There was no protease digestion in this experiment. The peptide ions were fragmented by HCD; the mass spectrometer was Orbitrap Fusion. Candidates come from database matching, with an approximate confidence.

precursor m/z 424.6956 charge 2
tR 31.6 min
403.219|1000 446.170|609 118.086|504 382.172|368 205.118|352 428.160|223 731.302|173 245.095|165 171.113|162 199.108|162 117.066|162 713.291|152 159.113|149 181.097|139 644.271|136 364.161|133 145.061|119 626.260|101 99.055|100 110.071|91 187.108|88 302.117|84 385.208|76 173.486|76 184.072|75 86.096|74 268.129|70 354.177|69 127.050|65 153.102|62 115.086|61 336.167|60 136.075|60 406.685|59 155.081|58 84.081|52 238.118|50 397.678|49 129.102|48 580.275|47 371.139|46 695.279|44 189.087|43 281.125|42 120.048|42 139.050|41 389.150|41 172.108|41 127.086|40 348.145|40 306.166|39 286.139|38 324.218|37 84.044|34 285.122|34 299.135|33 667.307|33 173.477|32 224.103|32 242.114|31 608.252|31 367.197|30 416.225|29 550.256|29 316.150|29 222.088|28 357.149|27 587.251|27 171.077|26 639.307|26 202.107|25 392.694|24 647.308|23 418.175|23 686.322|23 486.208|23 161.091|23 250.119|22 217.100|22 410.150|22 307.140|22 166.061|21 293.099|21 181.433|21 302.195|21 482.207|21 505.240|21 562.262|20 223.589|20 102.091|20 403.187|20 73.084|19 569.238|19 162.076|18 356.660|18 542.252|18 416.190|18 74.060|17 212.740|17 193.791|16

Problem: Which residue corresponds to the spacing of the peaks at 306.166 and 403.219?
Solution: They sit 97.053 apart, and that matches proline (P) (residue mass 97.053).

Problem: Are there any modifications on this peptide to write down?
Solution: Yep: oxidation on M5.

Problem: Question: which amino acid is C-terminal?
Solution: Valine, symbol V.

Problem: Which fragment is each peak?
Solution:
mz,ion
118.09,y(1)
205.12,y(2)
306.17,y(3)
403.22,y(4)
550.26,y(5)
647.31,y(6)
145.06,b(2)
299.14,b(4)
446.17,b(5)
644.27,b(7)
731.30,b(8)
187.11,y(2)-H2O
385.21,y(4)-H2O
686.32,y(7)-H2O
127.05,b(2)-H2O
184.07,b(3)-H2O
281.13,b(4)-H2O
382.17,b(5)-CH4SO
428.16,b(5)-H2O
580.28,b(7)-CH4SO
626.26,b(7)-H2O
667.31,b(8)-CH4SO
713.29,b(8)-H2O
117.07,a(2)
418.18,a(5)
392.69,parent-CH4SO^2
127.09,int. GP-CO
155.08,int. GP
161.09,int. TS-CO
171.08,int. TS-H2O
171.11,int. PT-CO
181.10,int. PT-H2O
189.09,int. TS
199.11,int. PT
217.10,int. PM[+15.9949]-CO
224.10,int. SGP-H2O
242.11,int. SGP
245.10,int. PM[+15.9949]
268.13,int. PTS-H2O
286.14,int. PTS
302.12,int. GPM[+15.9949]
389.15,int. SGPM[+15.9949]
74.06,imm(T)

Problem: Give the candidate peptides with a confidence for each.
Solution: GSGPM[+15.9949]PTSV (very high, 99%)

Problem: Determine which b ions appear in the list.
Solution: b2, b4, b5, b7 and b8.